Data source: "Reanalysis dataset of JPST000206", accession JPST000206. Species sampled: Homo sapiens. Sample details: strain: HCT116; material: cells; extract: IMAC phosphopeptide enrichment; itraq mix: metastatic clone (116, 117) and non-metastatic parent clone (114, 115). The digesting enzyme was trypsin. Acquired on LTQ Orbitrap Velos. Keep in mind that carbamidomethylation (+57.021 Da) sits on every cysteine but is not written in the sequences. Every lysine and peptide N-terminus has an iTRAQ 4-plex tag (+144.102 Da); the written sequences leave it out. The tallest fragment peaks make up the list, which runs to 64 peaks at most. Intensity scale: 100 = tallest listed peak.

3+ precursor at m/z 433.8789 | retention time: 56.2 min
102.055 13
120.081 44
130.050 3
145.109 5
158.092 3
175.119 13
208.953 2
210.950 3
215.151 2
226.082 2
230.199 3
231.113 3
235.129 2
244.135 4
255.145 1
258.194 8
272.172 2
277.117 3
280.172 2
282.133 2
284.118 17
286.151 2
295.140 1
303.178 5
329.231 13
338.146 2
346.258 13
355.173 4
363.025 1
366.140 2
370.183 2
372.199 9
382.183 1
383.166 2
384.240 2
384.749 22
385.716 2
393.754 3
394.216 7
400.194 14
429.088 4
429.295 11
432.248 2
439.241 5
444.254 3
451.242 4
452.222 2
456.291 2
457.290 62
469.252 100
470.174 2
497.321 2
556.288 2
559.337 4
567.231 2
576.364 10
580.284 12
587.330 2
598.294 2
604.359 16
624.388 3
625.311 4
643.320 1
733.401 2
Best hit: LAQFEPS[Phospho]QR (prob. 0.99)
Mods: phosphorylation on S7
Chemical formula: C51[13C]3H87N15[15N]O19P
Share of listed intensity explained: 69%
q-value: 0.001
Source protein: ATP-dependent RNA helicase A (DHX9, Q08211)
Precursor neutral mass: 1298.615 Da
Order not shown by the fragments: none
Marked peaks: 469.252 (y4-H3PO4); 457.290 (b3); 120.081 (Imm-F); 284.118 (y4++); 604.359 (b4); 329.231 (b2); 175.119 (y1); 102.055 (Imm-E); 429.295 (a3); 576.364 (a4); 372.199 (y3-H3PO4); 258.194 (b1); 303.178 (y2); 145.109 (cleaved tag); 158.092 (y1-NH3); 277.117 (internal FE); 230.199 (a1); 587.330 (b4-NH3); 235.129 (y4-H3PO4++); 286.151 (y2-NH3); 598.294 (y5-H3PO4); 470.174 (y3); 567.231 (y4); 733.401 (b5)